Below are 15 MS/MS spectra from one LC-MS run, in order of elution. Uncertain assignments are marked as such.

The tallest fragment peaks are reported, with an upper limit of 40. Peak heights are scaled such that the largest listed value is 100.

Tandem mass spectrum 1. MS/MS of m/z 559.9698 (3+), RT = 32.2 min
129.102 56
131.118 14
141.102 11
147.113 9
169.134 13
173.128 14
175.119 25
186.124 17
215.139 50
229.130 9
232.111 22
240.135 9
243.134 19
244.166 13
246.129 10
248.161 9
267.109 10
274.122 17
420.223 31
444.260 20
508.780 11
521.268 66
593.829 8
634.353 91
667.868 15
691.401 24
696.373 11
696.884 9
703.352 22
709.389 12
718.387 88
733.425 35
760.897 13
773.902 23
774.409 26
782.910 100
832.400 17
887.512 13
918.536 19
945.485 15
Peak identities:
- 175.119: y_1
- 215.139: a_2
- 229.130: y_2-NH3
- 243.134: b_2
- 420.223: y_4
- 521.268: y_5
- 593.829: y_10-NH3^2
- 634.353: y_6
- 667.868: y_11^2
- 709.389: y_12-H2O^2
- 718.387: y_12^2
- 733.425: y_7
- 773.902: y_13-H2O^2
- 774.409: y_13-H2O^2 M+1
- 782.910: y_13^2
- 918.536: y_8
- 945.485: b_7
Putative peptide: IETMREK[Carbamidomethyl]VLTSSAR
Confidence: low, 60%
Also possible: IETMRE[Carbamidomethyl]KVLTSSAR (very low, 10%)

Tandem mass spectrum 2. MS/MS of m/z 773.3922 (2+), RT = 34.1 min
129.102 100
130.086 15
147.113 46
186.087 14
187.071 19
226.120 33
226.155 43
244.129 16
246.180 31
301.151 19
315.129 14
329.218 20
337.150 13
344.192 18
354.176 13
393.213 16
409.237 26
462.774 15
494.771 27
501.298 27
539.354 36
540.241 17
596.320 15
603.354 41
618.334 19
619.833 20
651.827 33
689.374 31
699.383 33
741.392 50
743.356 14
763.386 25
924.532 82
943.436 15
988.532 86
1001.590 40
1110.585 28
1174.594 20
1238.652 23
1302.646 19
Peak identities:
- 129.102: y_1-H2O
- 130.086: y_1-NH3
- 147.113: y_1
- 186.087: internal GAG
- 187.071: internal GE
- 226.120: b_3-H2O
- 226.155: internal PK
- 244.129: b_3
- 246.180: y_2
- 301.151: b_4
- 315.129: internal GAGE
- 329.218: y_3-CH4SO
- 354.176: b_5-H2O
- 393.213: y_3
- 462.774: y_8-CH4SO^2
- 494.771: y_8^2
- 539.354: y_5-CH4SO
- 540.241: b_7-H2O
- 596.320: internal PKC[Carbamidomethyl]PL
- 603.354: y_5
- 619.833: y_12-CH4SO^2
- 651.827: y_12^2
- 699.383: y_6-CH4SO
- 741.392: p-CH4SO^2
- 743.356: internal PKC[Carbamidomethyl]PLM[Oxidation]
- 763.386: y_6
- 924.532: y_8-CH4SO
- 943.436: b_10
- 988.532: y_8
- 1174.594: y_10
- 1238.652: y_12-CH4SO
- 1302.646: y_12
Putative peptide: GSVGAGEPKC[Carbamidomethyl]PLM[Oxidation]VK
Confidence: high, 95%
Also possible: -
Theoretical neutral mass: 1544.7691 Da
Mass error: +0.5 ppm
Share of listed intensity explained: 83%
Bonds covered: 9 of 14

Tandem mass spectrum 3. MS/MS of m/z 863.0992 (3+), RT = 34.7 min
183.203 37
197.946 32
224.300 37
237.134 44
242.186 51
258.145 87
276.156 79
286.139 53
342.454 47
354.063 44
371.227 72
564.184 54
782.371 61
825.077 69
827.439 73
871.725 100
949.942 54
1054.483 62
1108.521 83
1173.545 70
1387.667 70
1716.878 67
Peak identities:
- 242.186: b_2
- 258.145: y_2-H2O
- 276.156: y_2
- 371.227: b_3
- 564.184: internal C[Carbamidomethyl]C[Carbamidomethyl]DK
- 782.371: y_19^3
- 949.942: b_15^2
- 1054.483: y_9-H2O
- 1108.521: y_18^2
Putative peptide: LKEC[Carbamidomethyl]C[Carbamidomethyl]DKPLLEKSHC[Carbamidomethyl]IAEVEK at M+1
Confidence: low, 60%
Also possible: -

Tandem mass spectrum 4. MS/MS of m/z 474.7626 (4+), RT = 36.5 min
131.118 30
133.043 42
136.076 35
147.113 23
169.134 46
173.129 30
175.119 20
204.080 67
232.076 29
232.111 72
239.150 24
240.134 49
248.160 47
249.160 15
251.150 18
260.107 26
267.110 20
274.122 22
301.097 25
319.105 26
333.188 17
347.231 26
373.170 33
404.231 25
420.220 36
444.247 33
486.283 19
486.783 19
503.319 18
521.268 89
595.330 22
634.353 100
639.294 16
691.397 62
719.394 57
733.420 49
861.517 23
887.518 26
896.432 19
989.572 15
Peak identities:
- 133.043: C(cam) immonium
- 147.113: y_1
- 248.160: y_2
- 274.122: b_2
- 347.231: y_3
- 503.319: y_4
- 719.394: y_6
Putative peptide: LC[Carbamidomethyl]VLHEKTPVSEK[Formyl]VTK
Confidence: very low, 30%
Also possible: LC[Carbamidomethyl]VLHEK[Formyl]TPVSEKVTK (very low, 5%)

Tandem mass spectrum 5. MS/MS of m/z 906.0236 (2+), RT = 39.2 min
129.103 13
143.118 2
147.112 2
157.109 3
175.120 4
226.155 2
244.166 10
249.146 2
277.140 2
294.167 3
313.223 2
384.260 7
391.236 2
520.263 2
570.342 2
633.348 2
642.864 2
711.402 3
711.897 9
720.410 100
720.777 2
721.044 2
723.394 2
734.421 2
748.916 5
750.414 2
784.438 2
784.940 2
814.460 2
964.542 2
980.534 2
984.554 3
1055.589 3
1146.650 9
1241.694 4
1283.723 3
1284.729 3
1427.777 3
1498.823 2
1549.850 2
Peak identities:
- 129.103: y_1-H2O
- 147.112: y_1
- 226.155: y_2-H2O
- 244.166: y_2
- 313.223: b_3
- 384.260: b_4
- 391.236: y_3
- 570.342: b_5
- 734.421: y_6
- 784.438: b_14^2
- 784.940: b_14^2 M+1
- 964.542: b_9
- 984.554: y_8
- 1055.589: y_9
- 1146.650: b_11-H2O
- 1241.694: y_11
- 1427.777: y_12
- 1498.823: y_13
- 1549.850: b_14-H2O
Putative peptide: ALKAWSVAHLSQKFPK
Confidence: moderate, 75%
Also possible: -

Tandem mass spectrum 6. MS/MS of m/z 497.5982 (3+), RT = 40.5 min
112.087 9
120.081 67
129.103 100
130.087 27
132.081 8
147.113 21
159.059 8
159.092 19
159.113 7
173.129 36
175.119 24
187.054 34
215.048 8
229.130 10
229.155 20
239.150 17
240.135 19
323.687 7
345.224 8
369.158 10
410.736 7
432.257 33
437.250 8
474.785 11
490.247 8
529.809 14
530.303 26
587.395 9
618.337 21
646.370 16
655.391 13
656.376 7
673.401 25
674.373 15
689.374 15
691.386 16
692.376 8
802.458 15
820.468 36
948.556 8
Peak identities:
- 112.087: R-NH3 immonium
- 120.081: F immonium
- 129.103: y_1-H2O
- 130.087: y_1-NH3
- 147.113: y_1
- 187.054: a_2
- 215.048: b_2
- 410.736: y_7^2
- 474.785: y_8^2
- 529.809: y_9-H2O^2
- 530.303: y_9-NH3^2
- 655.391: y_6-H2O
- 656.376: y_6-NH3
- 673.401: y_6
- 802.458: y_7-H2O
- 820.468: y_7
- 948.556: y_8
Putative peptide: C[Pyro-carbamidomethyl]ASIQKFGERALK
Confidence: low, 40%
Also possible: -

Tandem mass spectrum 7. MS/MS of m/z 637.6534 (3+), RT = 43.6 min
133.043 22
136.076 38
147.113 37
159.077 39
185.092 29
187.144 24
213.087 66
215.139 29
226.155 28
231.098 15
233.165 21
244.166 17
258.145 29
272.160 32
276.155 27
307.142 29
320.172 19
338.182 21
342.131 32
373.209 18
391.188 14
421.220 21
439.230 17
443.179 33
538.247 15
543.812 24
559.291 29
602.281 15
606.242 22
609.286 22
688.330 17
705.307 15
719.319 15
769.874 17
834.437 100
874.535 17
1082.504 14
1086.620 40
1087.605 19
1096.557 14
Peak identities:
- 136.076: Y immonium
- 147.113: y_1
- 159.077: b_2
- 244.166: a_3
- 258.145: y_2-H2O
- 272.160: b_3
- 276.155: y_2
- 342.131: internal PDE
- 373.209: b_4
- 391.188: y_3
- 443.179: internal TPDE
- 538.247: y_4
- 559.291: internal PKAFD
- 606.242: internal PDETY
- 609.286: y_5
- 688.330: internal PKAFDE
- 705.307: internal PDETYV
- 769.874: y_13^2
- 834.437: y_7
- 1096.557: y_9
Putative peptide: SALTPDETYVPKAFDEK
Confidence: very high, 99%
Also possible: -
Theoretical neutral mass: 1909.9309 Da
Mass error: +3.9 ppm
Share of listed intensity explained: 54%
Bonds covered: 10 of 16

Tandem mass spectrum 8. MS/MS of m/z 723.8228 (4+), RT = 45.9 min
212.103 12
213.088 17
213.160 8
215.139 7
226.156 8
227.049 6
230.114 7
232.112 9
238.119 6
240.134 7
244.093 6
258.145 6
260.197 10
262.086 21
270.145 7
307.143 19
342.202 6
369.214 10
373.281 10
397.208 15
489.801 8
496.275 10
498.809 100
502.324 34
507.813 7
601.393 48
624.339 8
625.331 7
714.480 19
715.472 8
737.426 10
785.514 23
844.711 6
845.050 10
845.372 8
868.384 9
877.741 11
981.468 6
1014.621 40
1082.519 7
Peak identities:
- 262.086: b_2
- 307.143: y_2
- 844.711: y_22^3
- 845.050: y_22^3 M+1
- 868.384: y_7
- 877.741: y_23^3
- 981.468: y_8
- 1082.519: y_9
Putative peptide: TC[Carbamidomethyl]VADESHAGC[Carbamidomethyl]EK[Formyl]SLHTLFGDELC[Carbamidomethyl]K
Confidence: very low, 20%
Also possible: TC[Carbamidomethyl]VADESHAGC[Carbamidomethyl]EKS[Formyl]LHTLFGDELC[Carbamidomethyl]K (very low, 5%); TC[Carbamidomethyl]VADES[Formyl]HAGC[Carbamidomethyl]EKSLHTLFGDELC[Carbamidomethyl]K (very low, 5%)

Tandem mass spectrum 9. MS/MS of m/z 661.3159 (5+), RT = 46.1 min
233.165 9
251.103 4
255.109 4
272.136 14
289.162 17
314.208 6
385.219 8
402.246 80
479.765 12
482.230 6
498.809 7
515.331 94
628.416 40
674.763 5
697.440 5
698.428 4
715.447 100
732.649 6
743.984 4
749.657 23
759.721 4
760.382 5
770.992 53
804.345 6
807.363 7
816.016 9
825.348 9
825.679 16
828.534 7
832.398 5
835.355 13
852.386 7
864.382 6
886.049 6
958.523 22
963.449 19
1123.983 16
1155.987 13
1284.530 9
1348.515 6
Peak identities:
- 272.136: y_2-NH3
- 289.162: y_2
- 314.208: internal LSL
- 385.219: y_3-NH3
- 402.246: y_3
- 482.230: b_8^2
- 515.331: y_4
- 628.416: y_5
- 697.440: y_6-H2O
- 715.447: y_6
- 732.649: b_18^3
- 770.992: b_19^3
- 807.363: a_7
- 825.348: b_20^3
- 825.679: b_20^3 M+1
- 828.534: y_7
- 835.355: b_7
- 963.449: b_8
- 1155.987: b_19^2
Putative peptide: VGTRC[Carbamidomethyl]C[Carbamidomethyl]TKPESERM[Oxidation]PC[Carbamidomethyl]TEDYLSLILNR at M+1
Confidence: moderate, 75%
Also possible: VGTRC[Carbamidomethyl]C[Carbamidomethyl]TKPESERMP[Oxidation]C[Carbamidomethyl]TEDYLSLILNR at M+1 (very low, 5%); VGTRC[Carbamidomethyl]C[Carbamidomethyl]TKP[Oxidation]ESERMPC[Carbamidomethyl]TEDYLSLILNR at M+1 (very low, 5%)

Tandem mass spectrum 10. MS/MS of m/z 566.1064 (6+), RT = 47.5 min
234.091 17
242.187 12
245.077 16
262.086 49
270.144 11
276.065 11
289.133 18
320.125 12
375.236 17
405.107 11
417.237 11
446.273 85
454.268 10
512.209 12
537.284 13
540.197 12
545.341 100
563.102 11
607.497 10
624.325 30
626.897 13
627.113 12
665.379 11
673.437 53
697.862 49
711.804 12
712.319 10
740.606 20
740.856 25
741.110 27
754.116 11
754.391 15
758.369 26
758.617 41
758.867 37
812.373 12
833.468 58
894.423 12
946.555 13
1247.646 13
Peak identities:
- 234.091: a_2
- 245.077: internal DE
- 262.086: b_2
- 289.133: internal C[Carbamidomethyl]K
- 320.125: internal FGD
- 375.236: y_3
- 417.237: y_7^2
- 446.273: y_4
- 545.341: y_5
- 563.102: p-NH3^6
- 624.325: y_11^2
- 673.437: y_6
- 697.862: y_12^2
- 833.468: y_7
- 946.555: y_8
- 1247.646: y_11
Putative peptide: TC[Carbamidomethyl]VADESHAGC[Carbamidomethyl]EKSLHTLFGDELC[Carbamidomethyl]KVASLR at M+1
Confidence: high, 90%
Also possible: -
Theoretical neutral mass: 3389.5802 Da
Share of listed intensity explained: 59%
Bonds covered: 9 of 29

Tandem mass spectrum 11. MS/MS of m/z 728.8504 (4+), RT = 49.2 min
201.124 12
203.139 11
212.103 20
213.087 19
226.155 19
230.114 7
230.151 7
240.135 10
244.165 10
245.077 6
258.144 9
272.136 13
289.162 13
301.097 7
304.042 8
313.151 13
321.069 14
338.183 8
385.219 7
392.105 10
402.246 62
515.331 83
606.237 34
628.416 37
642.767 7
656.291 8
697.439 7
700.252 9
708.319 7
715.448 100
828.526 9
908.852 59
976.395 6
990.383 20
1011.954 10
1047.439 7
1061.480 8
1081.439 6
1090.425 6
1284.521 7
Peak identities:
- 203.139: y_2
- 321.069: b_2
- 392.105: b_3
- 700.252: b_12^2
- 1011.954: b_18^2
- 1061.480: b_19^2
Putative peptide: C[Carbamidomethyl]C[Carbamidomethyl]AADDKEAC[Carbamidomethyl]FAVEGPKLVVSTQTALA at M+1
Confidence: low, 60%
Also possible: -

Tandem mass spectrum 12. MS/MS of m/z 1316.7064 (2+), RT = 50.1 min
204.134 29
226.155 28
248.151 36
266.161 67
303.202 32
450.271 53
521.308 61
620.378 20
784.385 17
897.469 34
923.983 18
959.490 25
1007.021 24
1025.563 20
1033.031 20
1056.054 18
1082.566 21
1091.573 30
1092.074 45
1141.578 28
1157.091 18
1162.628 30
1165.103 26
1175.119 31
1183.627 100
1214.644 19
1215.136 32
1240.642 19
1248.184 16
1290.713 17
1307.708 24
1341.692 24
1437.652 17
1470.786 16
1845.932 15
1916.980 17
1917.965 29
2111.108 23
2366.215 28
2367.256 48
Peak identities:
- 204.134: y_2
- 226.155: internal KP
- 248.151: b_2-H2O
- 266.161: b_2
- 303.202: y_3
- 450.271: y_4
- 521.308: y_5
- 620.378: y_6
- 923.983: b_16-H2O^2
- 1056.054: b_18^2
- 1082.566: b_19-H2O^2
- 1091.573: b_19^2
- 1092.074: b_19^2 M+1
- 1141.578: y_10
- 1162.628: b_10
- 1165.103: b_20^2
- 1175.119: y_21-NH3^2
- 1183.627: y_21^2
- 1214.644: b_21^2
- 1215.136: b_21^2 M+1
- 1240.642: y_11
- 1290.713: b_11
- 1307.708: p-NH3^2
- 1341.692: y_12
- 2111.108: b_18
- 2366.215: y_21
Putative peptide: HKPKATEEQLKTVMENFVAFVGK at M+1
Confidence: high, 90%
Also possible: -
Theoretical neutral mass: 2630.3890 Da
Share of listed intensity explained: 73%
Bonds covered: 10 of 22

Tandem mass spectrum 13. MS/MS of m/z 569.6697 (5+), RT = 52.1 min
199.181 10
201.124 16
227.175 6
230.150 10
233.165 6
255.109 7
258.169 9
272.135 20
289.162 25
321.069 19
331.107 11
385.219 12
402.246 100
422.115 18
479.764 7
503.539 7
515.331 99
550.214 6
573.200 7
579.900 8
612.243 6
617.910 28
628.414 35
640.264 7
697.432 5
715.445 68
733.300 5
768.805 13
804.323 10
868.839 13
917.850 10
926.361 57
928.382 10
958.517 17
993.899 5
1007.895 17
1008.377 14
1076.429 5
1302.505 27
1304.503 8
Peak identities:
- 199.181: internal LI-CO
- 201.124: internal LS
- 227.175: internal LI
- 230.150: internal TK
- 258.169: y_4^2
- 272.135: y_2-NH3
- 289.162: y_2
- 321.069: b_2
- 385.219: y_3-NH3
- 402.246: y_3
- 422.115: b_3
- 515.331: y_4
- 550.214: b_4
- 573.200: internal PC[Carbamidomethyl]AED
- 617.910: b_15^3
- 628.414: y_5
- 640.264: b_10^2
- 697.432: y_6-H2O
- 715.445: y_6
- 768.805: b_12^2
- 804.323: b_13^2
- 868.839: b_14^2
- 917.850: b_15-NH3^2
- 926.361: b_15^2
- 1007.895: b_16^2
Putative peptide: C[Carbamidomethyl]C[Carbamidomethyl]TKPESERMPC[Carbamidomethyl]AEDYLSLILNR at M+2
Confidence: very high, 99%
Also possible: -
Theoretical neutral mass: 2841.2918 Da
Share of listed intensity explained: 81%
Bonds covered: 14 of 22

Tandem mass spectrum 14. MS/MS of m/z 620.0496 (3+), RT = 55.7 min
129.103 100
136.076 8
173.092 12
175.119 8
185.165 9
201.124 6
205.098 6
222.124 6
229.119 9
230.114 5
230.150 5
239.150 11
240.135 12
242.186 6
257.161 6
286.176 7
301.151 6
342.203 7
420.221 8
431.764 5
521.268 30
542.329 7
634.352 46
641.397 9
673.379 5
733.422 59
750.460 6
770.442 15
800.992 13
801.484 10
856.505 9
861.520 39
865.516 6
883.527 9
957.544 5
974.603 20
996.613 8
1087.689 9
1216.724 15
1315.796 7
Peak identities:
- 129.103: y_1-H2O
- 201.124: b_2
- 242.186: y_2-H2O
- 641.397: b_6
- 1216.724: y_11
- 1315.796: y_12
Putative peptide: SLEVIVRANITVKSSIK at M+1
Confidence: very low, 35%
Also possible: -

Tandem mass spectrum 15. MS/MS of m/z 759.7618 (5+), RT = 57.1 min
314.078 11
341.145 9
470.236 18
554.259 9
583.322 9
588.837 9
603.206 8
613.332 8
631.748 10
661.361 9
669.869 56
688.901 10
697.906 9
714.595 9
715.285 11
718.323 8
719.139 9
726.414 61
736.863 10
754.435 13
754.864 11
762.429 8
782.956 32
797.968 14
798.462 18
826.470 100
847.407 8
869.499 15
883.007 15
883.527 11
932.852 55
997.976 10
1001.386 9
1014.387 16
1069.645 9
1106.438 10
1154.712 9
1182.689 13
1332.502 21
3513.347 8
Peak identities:
- 470.236: y_3
- 583.322: y_4
- 613.332: y_9^2
- 661.361: y_10-NH3^2
- 669.869: y_10^2
- 715.285: b_17^3
- 726.414: y_11^2
- 782.956: y_12^2
- 826.470: y_13^2
- 883.007: y_14^2
Putative peptide: C[Carbamidomethyl]C[Carbamidomethyl]TKPESERM[Oxidation]PC[Carbamidomethyl]AEDYLSLILNRLC[Carbamidomethyl]VLH[Carbamidomethyl]EK
Confidence: very low, 25%
Also possible: C[Carbamidomethyl]C[Carbamidomethyl]TKPESERM[Oxidation]PC[Carbamidomethyl]AEDYLSLILNRLC[Carbamidomethyl]VLHE[Carbamidomethyl]K (very low, 5%)

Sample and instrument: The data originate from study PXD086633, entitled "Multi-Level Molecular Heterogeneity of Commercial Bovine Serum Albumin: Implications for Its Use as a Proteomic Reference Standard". Taxon: Bos taurus. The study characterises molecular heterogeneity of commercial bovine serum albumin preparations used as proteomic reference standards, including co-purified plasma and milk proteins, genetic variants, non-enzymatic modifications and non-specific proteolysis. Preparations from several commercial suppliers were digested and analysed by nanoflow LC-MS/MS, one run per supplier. Protein cleavage by trypsin. Acquisition details: instrument Q Exactive, fragmentation HCD.